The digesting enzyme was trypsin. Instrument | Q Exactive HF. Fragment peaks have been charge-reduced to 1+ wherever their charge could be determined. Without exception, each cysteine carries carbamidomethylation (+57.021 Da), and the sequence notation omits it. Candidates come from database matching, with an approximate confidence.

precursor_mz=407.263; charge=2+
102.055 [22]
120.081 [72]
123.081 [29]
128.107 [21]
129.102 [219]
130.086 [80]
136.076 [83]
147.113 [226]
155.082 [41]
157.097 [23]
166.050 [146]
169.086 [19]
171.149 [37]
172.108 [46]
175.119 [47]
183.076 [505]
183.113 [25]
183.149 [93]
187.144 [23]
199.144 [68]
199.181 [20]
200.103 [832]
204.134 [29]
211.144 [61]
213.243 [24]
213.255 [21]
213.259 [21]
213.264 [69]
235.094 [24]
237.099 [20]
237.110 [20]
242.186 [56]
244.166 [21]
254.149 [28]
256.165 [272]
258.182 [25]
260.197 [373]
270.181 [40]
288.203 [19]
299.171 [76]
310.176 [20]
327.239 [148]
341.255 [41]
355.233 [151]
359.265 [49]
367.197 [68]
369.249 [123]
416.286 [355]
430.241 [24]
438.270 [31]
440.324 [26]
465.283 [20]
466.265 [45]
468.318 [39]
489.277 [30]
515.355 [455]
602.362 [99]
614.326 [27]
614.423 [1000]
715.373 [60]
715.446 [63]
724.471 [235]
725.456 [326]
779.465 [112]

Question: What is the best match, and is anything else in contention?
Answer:
1) AQVVGVLK | 99%

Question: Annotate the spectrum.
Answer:
614.42 y6
200.10 b2
183.08 b2-NH3
515.36 y5
260.20 y2
416.29 y4
725.46 y7-NH3
256.17 int. VVG
147.11 y1
129.10 y1-H2O
355.23 int. VVGV
369.25 int. VGVL
130.09 y1-NH3
299.17 b3
199.14 int. VV
242.19 y2-H2O
359.27 y3
172.11 a2
341.26 y3-H2O
270.18 int. GVL
171.15 int. VV-CO
258.18 y5 2+
157.10 int. VG

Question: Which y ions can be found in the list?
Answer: y1, y2, y3, y4, y5 and y6.

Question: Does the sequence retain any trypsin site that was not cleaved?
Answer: Missed sites: 0.

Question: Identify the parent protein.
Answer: F-actin-capping protein subunit alpha-1 (CAPZA1, P52907), residues 186 to 193.

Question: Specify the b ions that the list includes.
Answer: b2 and b3.